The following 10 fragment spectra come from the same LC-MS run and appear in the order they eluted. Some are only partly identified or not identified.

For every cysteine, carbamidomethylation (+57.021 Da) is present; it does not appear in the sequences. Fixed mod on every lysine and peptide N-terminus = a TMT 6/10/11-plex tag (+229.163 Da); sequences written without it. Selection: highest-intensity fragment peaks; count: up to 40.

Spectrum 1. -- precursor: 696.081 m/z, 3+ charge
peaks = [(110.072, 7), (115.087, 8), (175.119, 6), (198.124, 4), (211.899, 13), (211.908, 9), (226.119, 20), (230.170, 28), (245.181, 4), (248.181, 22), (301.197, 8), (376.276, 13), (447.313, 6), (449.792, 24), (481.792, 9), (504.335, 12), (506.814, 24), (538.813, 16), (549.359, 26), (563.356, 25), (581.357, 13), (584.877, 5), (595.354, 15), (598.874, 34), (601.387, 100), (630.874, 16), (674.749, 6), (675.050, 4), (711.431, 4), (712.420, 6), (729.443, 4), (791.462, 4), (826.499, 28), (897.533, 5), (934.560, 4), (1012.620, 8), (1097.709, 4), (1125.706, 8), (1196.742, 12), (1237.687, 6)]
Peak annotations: 376.276 is y1 +K; 447.313 is y2 +A; 504.335 is y3 +G; 601.387 is y4 +P; 301.197 is y4(2+); 729.443 is y5 +Q; 826.499 is y6 +P; 897.533 is y7 +A; 481.792 is b4(2+); 538.813 is b5(2+) +N; 595.354 is b6(2+) +L; 630.874 is b7(2+) +A; 712.420 is y5-NH3; 1012.620 is b5-CH4SO; 1125.706 is b6-CH4SO; 1196.742 is b7-CH4SO; 674.749 is p-CH4SO(3+); 198.124 is int(PQ-CO); 226.119 is int(PQ); 230.170 is tag ion
Peptide matches:
  M[Oxidation]KLDNLAPQPGAK [0.99]
Formula: C84[13C]12H163N20[15N]3O25S | Calculated mass: 2085.2225 Da

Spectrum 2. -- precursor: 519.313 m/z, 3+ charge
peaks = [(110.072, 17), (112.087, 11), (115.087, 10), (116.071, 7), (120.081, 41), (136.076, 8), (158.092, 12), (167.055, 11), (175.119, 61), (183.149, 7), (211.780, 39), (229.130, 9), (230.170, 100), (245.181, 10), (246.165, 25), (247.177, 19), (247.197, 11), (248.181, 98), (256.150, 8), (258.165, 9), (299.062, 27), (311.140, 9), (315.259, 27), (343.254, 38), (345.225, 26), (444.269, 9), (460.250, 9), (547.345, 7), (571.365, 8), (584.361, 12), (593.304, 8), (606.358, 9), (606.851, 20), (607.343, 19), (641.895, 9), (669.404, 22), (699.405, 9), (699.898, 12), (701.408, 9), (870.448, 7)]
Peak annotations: 175.119 is y1 +R; 345.225 is y3 +VA; 669.404 is y6 +PIN; 607.343 is y11(2+); 343.254 is b1 +I; 584.361 is b4 +PSG; 444.269 is b6(2+) +FR; 606.358 is b9(2+) +PIN; 158.092 is y1-NH3; 229.130 is y2-NH3; 315.259 is a1; 112.087 is imm(R-NH3); 120.081 is imm(F); 230.170 is tag ion
Peptide matches:
  IPSGFRPINVAR [0.90]
Formula: C68[13C]4H119N20[15N]O17 | Calculated mass: 1554.9197 Da

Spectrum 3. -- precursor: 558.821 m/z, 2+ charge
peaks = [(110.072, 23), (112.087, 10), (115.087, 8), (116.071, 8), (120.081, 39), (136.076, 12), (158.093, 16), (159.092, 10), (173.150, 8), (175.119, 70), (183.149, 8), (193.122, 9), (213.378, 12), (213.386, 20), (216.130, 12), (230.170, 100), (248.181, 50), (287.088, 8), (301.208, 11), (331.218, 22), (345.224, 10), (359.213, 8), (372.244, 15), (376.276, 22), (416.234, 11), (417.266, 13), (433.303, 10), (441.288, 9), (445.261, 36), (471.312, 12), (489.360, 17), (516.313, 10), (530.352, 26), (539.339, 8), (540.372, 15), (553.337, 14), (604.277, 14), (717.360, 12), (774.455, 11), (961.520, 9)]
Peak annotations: 175.119 is y1 +R; 345.224 is y3 +GL; 359.213 is b1 +E; 158.093 is y1-NH3; 331.218 is a1; 112.087 is imm(R-NH3); 230.170 is tag ion
Peptide matches:
  EREQGLR [0.20]
  TCPAIGLR [0.10]

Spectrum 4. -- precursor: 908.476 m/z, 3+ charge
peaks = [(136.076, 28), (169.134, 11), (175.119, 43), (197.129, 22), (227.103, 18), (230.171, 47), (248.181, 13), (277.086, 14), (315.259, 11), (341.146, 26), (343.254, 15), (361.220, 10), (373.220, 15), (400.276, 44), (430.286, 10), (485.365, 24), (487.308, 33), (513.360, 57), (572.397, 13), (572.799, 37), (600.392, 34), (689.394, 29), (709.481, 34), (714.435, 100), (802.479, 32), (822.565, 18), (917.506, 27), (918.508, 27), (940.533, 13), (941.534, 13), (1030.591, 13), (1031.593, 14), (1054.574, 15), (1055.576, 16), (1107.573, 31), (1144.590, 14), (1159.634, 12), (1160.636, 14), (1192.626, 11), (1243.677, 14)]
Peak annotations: 175.119 is y1 +R; 361.220 is y3 +SV; 689.394 is y7; 802.479 is y8 +L; 917.506 is y9 +D; 1030.591 is y10 +I; 1159.634 is y11 +E; 430.286 is b2 +SL; 487.308 is b3 +G; 600.392 is b4 +I; 714.435 is b5 +N; 940.533 is b7 +PE; 1054.574 is b8 +N; 572.397 is a4; 227.103 is int(PE); 277.086 is int(M[Oxidation]E); 341.146 is int(NPE); 136.076 is imm(Y); 230.171 is tag ion; 918.508 is y9 iso1; 941.534 is b7 iso1; 1031.593 is y10 iso1; 1055.576 is b8 iso1; 1160.636 is y11 iso1
Peptide matches:
  SLGINPENYSLM[Oxidation]EIDLGSLASVR [0.98]
Formula: C115[13C]4H196N29[15N]O40S | Calculated mass: 2722.4050 Da

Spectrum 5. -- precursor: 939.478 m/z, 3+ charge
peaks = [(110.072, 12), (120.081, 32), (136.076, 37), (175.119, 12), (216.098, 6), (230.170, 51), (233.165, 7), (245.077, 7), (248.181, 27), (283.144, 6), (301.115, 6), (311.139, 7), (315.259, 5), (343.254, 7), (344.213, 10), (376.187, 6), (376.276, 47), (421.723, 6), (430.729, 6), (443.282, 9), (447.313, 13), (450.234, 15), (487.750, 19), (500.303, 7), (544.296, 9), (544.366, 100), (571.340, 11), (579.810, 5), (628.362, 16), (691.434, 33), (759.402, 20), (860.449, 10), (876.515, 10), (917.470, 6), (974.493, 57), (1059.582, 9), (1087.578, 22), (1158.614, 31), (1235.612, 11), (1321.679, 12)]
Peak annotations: 376.276 is y1 +K; 447.313 is y2 +A; 544.366 is y3 +P; 691.434 is y4 +F; 876.515 is y6 +GQ; 1235.612 is y9 +DED; 344.213 is b1 +N; 443.282 is b2 +V; 500.303 is b3 +G; 571.340 is b4 +A; 628.362 is b5 +G; 759.402 is b6 +M; 860.449 is b7 +T; 917.470 is b8 +G; 974.493 is b9 +G; 1087.578 is b10 +L; 1158.614 is b11 +A; 1321.679 is b12 +Y; 1059.582 is a10; 216.098 is int(TGG); 245.077 is int(DE); 283.144 is int(YF-CO); 301.115 is int(DGQ); 311.139 is int(YF); 376.187 is int(FLD); 120.081 is imm(F); 136.076 is imm(Y); 230.170 is tag ion
Peptide matches:
  NVGAGMTGGLAYFLDEDGQFPAK [0.99]
Formula: C121[13C]8H196N28[15N]2O38S | Calculated mass: 2815.4257 Da

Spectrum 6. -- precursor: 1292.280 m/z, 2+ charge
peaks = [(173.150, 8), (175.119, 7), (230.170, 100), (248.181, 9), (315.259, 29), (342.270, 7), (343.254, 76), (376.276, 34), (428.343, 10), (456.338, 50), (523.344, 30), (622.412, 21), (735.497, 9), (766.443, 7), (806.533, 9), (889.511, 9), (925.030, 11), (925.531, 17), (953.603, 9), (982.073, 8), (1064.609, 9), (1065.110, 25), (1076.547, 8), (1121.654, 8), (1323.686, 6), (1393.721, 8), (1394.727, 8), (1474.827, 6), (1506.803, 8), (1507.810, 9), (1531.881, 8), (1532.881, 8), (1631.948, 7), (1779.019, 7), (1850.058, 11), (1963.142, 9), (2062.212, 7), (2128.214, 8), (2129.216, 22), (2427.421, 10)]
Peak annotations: 376.276 is y1 +K; 2128.214 is y15; 1064.609 is y15(2+); 343.254 is b1 +L; 456.338 is b2 +L; 315.259 is a1; 428.343 is a2; 230.170 is tag ion
Peptide matches:
  LLCSKSYISEASIALLK [0.55]

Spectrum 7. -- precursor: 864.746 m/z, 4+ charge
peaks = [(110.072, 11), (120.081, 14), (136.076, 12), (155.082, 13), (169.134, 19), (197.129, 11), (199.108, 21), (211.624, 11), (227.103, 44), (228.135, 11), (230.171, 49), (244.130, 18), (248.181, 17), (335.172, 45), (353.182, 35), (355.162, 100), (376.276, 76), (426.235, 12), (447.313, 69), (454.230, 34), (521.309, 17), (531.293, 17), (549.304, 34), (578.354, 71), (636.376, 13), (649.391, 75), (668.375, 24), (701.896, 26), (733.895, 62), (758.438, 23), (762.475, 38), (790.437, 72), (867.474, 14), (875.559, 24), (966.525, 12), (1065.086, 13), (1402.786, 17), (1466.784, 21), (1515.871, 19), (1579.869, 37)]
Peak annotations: 376.276 is y1 +K; 447.313 is y2 +A; 578.354 is y3 +M; 649.391 is y4 +A; 762.475 is y5 +L; 875.559 is y6 +L; 668.375 is b7(2+); 1466.784 is b8 +M; 733.895 is b8(2+); 1579.869 is b9 +I; 790.437 is b9(2+); 867.474 is b11(2+) +PG; 966.525 is b13(2+) +PT; 1402.786 is b8-CH4SO; 1515.871 is b9-CH4SO; 155.082 is int(PG); 169.134 is int(PV-CO); 197.129 is int(PV); 199.108 is int(PT); 227.103 is int(PE); 228.135 is int(QV); 353.182 is int(PGPT); 355.162 is int(PEQ); 454.230 is int(VPEQ); 549.304 is int(PGPTPV); 230.171 is tag ion
Peptide matches:
  MEDKLM[Oxidation]LMIPGPTPVPEQVLLAMAK [0.60]
  M[Oxidation]EDKLMLMIPGPTPVPEQVLLAMAK [0.30]

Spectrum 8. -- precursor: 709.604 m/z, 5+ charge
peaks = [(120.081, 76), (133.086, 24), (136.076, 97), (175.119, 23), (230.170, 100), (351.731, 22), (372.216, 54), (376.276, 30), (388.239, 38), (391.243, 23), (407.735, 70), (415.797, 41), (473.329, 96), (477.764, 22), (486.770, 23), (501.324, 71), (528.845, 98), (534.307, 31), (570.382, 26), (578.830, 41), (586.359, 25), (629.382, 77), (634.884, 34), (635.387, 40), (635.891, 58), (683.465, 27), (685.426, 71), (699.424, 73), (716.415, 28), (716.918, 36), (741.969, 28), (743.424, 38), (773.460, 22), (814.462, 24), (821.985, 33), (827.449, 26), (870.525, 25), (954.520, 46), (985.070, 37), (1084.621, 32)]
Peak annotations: 376.276 is y1 +K; 473.329 is y2 +P; 699.424 is y4 +PE; 528.845 is y5(2+) +K; 586.359 is y6(2+) +D; 391.243 is y6(3+); 635.891 is y7(2+) +V; 685.426 is y8(2+) +V; 741.969 is y9(2+) +I; 821.985 is y10(2+) +C; 388.239 is b2 +SA; 501.324 is b3 +L; 629.382 is b4 +Q; 743.424 is b5 +N; 814.462 is b6 +A; 1084.621 is y15-H2O(2+); 954.520 is b8-H2O; 230.170 is tag ion
Peptide matches:
  SALQNAASIAAMVLTTECIVVDKPEPK [0.99]
Formula: C147[13C]12H270N35[15N]3O47S2 | Calculated mass: 3542.9661 Da

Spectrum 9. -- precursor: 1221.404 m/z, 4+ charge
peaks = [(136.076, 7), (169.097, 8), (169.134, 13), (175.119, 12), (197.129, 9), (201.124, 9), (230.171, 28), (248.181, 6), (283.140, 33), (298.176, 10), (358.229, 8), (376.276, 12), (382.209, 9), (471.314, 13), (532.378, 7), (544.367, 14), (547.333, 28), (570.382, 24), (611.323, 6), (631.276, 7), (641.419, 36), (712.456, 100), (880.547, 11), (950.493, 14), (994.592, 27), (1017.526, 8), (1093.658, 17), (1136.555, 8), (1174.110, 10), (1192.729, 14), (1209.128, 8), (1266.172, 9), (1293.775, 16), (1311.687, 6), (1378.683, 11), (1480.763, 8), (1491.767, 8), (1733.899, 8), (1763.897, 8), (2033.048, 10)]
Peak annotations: 175.119 is y1 +R; 532.378 is y2 +K; 950.493 is y5 +ECE; 1136.555 is y7 +AD; 1378.683 is y9 +LE; 1491.767 is y10 +I; 1733.899 is y12 +LE; 2033.048 is y15 +GLE; 1209.128 is y19(2+); 358.229 is b1 +Q; 471.314 is b2 +L; 570.382 is b3 +V; 641.419 is b4 +A; 712.456 is b5 +A; 880.547 is b7 +PA; 994.592 is b8 +N; 1093.658 is b9 +V; 1192.729 is b10 +V; 1293.775 is b11 +T; 169.097 is int(AP); 169.134 is int(PV-CO); 197.129 is int(PV); 201.124 is int(VT); 283.140 is int(PAN); 298.176 is int(VTP); 382.209 is int(PANV); 631.276 is int(PVTM[Oxidation]AD); 230.171 is tag ion
Peptide matches:
  QLVAAPANVVTPVTM[Oxidation]ADTAQELAAELGLELEILEADECEKR [0.90]
Formula: C205[13C]8H355N51[15N]2O72S2 | Calculated mass: 4881.5397 Da

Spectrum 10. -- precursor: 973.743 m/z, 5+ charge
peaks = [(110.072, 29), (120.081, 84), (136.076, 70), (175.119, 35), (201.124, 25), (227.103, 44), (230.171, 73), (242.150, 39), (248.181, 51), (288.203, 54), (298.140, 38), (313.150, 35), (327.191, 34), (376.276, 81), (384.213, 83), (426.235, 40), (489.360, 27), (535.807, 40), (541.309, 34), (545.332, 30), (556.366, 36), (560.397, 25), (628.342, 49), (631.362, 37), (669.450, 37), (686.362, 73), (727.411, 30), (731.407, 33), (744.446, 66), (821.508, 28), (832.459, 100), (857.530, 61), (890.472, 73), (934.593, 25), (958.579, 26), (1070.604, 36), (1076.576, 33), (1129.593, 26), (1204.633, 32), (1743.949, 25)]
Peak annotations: 175.119 is y1 +R; 541.309 is y5; 628.342 is y6 +S; 727.411 is y7 +V; 890.472 is y8 +Y; 1076.576 is y10 +SV; 1204.633 is y11 +Q; 545.332 is b3 +AIM; 731.407 is b4 +W; 832.459 is b5 +T; 1129.593 is b8 +PEA; 298.140 is int(PEA); 313.150 is int(PSQ); 426.235 is int(LPSQ); 136.076 is imm(Y); 230.171 is tag ion
Peptide matches:
  AIMWTPEAIQDPDKILNSVTVDILPSQLIQSVYVSPTAPR [0.90]
Formula: C215[13C]8H361N51[15N]2O65S | Calculated mass: 4863.6502 Da

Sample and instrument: The sample was sourced from Synechococcus elongatus PCC 7942 = FACHB-805. Recorded for this sample: strain: PCC 7942; method: TMT labelling, nanoLC-MS/MS Q Exactive HF-X, HCD DDA; mixed conditions: uninduced, 2 h induced, 4 h induced degron system (3 replicates each). Proteins were subjected to digestion with trypsin.